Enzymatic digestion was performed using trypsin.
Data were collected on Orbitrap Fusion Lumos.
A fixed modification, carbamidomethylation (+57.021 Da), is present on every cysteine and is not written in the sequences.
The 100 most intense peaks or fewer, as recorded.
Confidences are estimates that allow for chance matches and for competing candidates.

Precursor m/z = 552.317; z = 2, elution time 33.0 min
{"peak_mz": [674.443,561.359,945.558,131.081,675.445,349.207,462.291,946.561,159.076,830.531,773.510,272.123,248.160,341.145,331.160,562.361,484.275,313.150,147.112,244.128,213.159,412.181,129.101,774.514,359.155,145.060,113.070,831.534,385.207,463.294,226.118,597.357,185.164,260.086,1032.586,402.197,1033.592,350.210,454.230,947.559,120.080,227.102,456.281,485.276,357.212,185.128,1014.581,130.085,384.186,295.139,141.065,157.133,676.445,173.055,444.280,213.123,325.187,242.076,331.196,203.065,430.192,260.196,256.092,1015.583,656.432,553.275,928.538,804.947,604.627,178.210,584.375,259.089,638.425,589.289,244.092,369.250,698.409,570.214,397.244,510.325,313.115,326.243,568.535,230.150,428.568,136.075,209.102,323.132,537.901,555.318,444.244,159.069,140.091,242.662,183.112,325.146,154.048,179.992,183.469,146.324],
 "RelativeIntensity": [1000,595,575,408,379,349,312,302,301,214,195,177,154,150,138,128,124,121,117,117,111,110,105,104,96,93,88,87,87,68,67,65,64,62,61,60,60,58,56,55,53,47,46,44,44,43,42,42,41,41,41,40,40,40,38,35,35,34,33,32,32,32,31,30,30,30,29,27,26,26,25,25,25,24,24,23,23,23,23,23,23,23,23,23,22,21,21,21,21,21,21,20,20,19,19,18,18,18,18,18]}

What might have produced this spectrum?
- ASN(+0.98)GVIVITTK (prob. 0.99)

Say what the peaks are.
147.112 [y1 +K], 248.160 [y2 +T], 349.207 [y3 +T], 462.291 [y4 +I], 561.359 [y5 +V], 674.443 [y6 +I], 773.510 [y7 +V], 830.531 [y8 +G], 945.558 [y9 +N(+0.98)], 1032.586 [y10 +S], 159.076 [b2 +AS], 430.192 [b5 +N(+0.98)GV], 129.101 [y1-18], 130.085 [y1-17], 230.150 [y2-18], 331.196 [y3-18], 444.280 [y4-18], 656.432 [y6-18], 928.538 [y9-17], 1014.581 [y10-18], 141.065 [b2-18], 256.092 [b3-18], 313.115 [b4-18], 412.181 [b5-18], 131.081 [a2], 402.197 [a5], 145.060 [int N(+0.98)G-28], 173.055 [int N(+0.98)G], 185.164 [int VI-28], 203.065 [int SN(+0.98)], 213.159 [int VI], 242.076 [int SN(+0.98)G-18], 260.086 [int SN(+0.98)G], 272.123 [int N(+0.98)GV], 326.243 [int IVI], 359.155 [int SN(+0.98)GV], 369.250 [int GVIV], 385.207 [int N(+0.98)GVI], 350.210 [y3 isotope], 463.294 [y4 isotope], 562.361 [y5 isotope], 675.445 [y6 isotope], 676.445 [y6 2nd isotope], 774.514 [y7 isotope], 831.534 [y8 isotope], 946.561 [y9 isotope], 947.559 [y9 2nd isotope], 1015.583 [y10-18 isotope], 1033.592 [y10 isotope]

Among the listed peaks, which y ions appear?
y1, y2, y3, y4, y5, y6, y7, y8, y9 and y10.

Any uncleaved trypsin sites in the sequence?
No missed cleavages.